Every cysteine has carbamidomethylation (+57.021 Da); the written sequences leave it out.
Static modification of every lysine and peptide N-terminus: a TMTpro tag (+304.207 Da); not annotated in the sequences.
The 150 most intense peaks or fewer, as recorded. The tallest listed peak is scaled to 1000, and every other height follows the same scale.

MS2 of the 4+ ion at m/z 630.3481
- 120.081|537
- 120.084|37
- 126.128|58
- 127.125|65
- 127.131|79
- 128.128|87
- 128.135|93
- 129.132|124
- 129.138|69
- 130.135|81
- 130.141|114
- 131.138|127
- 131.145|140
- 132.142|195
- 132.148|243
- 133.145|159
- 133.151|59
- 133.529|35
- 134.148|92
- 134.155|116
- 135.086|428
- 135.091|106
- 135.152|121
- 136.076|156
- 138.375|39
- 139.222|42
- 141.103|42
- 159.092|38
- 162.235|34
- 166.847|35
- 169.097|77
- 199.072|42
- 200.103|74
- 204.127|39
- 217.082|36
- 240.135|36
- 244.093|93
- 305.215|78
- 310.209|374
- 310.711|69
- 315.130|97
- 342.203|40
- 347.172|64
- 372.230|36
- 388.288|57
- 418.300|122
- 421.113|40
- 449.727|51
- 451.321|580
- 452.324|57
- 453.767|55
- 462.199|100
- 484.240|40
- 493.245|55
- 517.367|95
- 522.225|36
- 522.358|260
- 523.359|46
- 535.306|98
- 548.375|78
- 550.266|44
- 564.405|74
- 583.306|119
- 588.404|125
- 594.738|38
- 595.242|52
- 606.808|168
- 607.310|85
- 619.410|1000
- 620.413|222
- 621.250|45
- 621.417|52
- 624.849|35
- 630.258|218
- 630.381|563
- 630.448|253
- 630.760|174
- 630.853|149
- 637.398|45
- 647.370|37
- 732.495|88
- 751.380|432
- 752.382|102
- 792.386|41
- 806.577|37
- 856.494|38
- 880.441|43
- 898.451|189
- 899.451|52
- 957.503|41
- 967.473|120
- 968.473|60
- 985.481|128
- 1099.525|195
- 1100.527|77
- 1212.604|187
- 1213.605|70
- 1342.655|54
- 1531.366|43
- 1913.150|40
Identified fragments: 120.08 = Imm-F | 126.13 = tag reporter | 127.13 = tag reporter | 127.13 = tag reporter | 128.13 = tag reporter | 128.14 = tag reporter | 129.13 = tag reporter | 129.14 = tag reporter | 130.14 = tag reporter | 130.14 = tag reporter | 131.14 = tag reporter | 131.15 = tag reporter | 132.14 = tag reporter | 132.15 = tag reporter | 133.15 = tag reporter | 133.15 = tag reporter | 134.15 = tag reporter | 134.16 = tag reporter | 135.15 = tag reporter | 141.10 = internal PA-CO | 169.10 = internal PA | 199.07 = internal TD-H2O | 200.10 = internal AQ | 217.08 = internal TD | 244.09 = internal QD | 305.22 = tag ion | 310.21 = y3^2+ | 310.71 = y3^2+ 13C | 315.13 = internal AQD | 342.20 = internal DLL | 347.17 = internal FAQ | 451.32 = y1 | 452.32 = y1 13C | 462.20 = internal FAQD | 522.36 = y2 | 523.36 = y2 13C | 535.31 = b2 | 619.41 = y3 | 620.41 = y3 13C | 621.42 = y3 13C2 | 732.50 = y4 | 751.38 = b4 | 752.38 = b4 13C | 880.44 = b5-H2O | 898.45 = b5 | 899.45 = b5 13C | 967.47 = b6-H2O | 968.47 = b6-H2O 13C | 985.48 = b6 | 1099.53 = b7 | 1100.53 = b7 13C | 1212.60 = b8 | 1213.61 = b8 13C | 1342.66 = b9-NH3
Top candidate: TETDFSNLFAQDLLPAK (confidence 99%)
Calculated monoisotopic mass: 2517.3612 Da
Bonds covered: 10 of 16
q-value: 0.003
Protein: Glutamate decarboxylase 1 (Gad1, P48318)
Residues the ladder does not order: T1-E2, T3-D4, F9-L13

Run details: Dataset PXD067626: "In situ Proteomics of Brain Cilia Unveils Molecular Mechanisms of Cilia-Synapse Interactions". Biological source: Mus musculus. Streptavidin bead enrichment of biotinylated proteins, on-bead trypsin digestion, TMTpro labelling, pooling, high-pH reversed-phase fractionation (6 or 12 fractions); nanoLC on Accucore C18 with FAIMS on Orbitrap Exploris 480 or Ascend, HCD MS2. Conditions of this sample: extract: streptavidin-enriched biotinylated proteins; fraction: fraction 7. Proteins were cut into peptides with trypsin. The fragmentation method was HCD.